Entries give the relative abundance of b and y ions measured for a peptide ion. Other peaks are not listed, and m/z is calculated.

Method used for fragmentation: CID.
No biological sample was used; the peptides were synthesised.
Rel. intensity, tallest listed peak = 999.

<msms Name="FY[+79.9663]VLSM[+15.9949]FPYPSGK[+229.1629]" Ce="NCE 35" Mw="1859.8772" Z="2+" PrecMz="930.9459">
<masses>376.276 391.105 433.297 490.174 512.787 520.329 586.305 603.258 617.382 629.821 686.363 690.290 735.897 780.445 837.325 857.412 877.498 984.394 1024.567 1081.446 1171.602 1244.510 1258.634 1341.562 1371.718 1428.595 1470.786 1485.616</masses>
<heights>140 60 70 130 20 20 30 130 639 20 20 30 100 70 220 60 999 330 460 30 120 320 240 10 70 30 20 40</heights>
<annotation>"y1" "b2" "y2" "b3" "y7^2" "y3" "y8^2" "b4" "y4" "y9^2" "y10^2" "b5" "y11^2" "y5" "b6" "y12^2" "y6" "b7" "y7" "b8" "y8" "b9" "y9" "b10" "y10" "b11" "y11" "b12"</annotation>
</msms>

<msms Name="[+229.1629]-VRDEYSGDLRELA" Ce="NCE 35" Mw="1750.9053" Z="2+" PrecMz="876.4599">
<masses>329.239 485.340 512.259 576.780 600.367 601.367 632.822 710.873 712.344 716.394 729.409 773.415 775.394 831.936 860.447 892.473 979.505 1023.511 1036.526 1151.553 1152.553 1264.637 1267.580</masses>
<heights>10 30 20 50 160 959 10 70 20 20 50 30 120 80 10 10 10 70 10 999 460 10 40</heights>
<annotation>"b1" "b2" "y9^2" "y10^2" "b3" "y5" "b9^2" "b10^2" "y12^2" "y6" "b4" "y7" "b11^2" "b12^2" "y8" "b5" "b6" "y9" "b7" "b8" "y10" "b9" "y11"</annotation>
</msms>

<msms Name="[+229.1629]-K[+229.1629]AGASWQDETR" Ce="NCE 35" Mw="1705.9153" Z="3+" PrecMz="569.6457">
<masses>175.119 276.167 294.218 324.651 329.736 358.247 393.766 405.209 417.691 437.282 496.725 520.236 525.236 530.321 560.755 587.428 594.351 648.295 651.864 658.465 716.385 766.909 786.524 834.374 873.556 921.406 992.443 1049.465 1120.502</masses>
<heights>90 200 60 10 40 90 120 430 10 180 60 150 70 210 300 40 280 40 999 30 430 210 50 50 20 40 30 40 30</heights>
<annotation>"y1" "y2" "b1^2" "y5^2" "b2^2" "b3^2" "b4^2" "y3" "y6^2" "b5^2" "y8^2" "y4" "y9^2" "b6^2" "y10^2" "b1" "b7^2" "y5" "b8^2" "b2" "b9^2" "b10^2" "b4" "y6" "b5" "y7" "y8" "y9" "y10"</annotation>
</msms>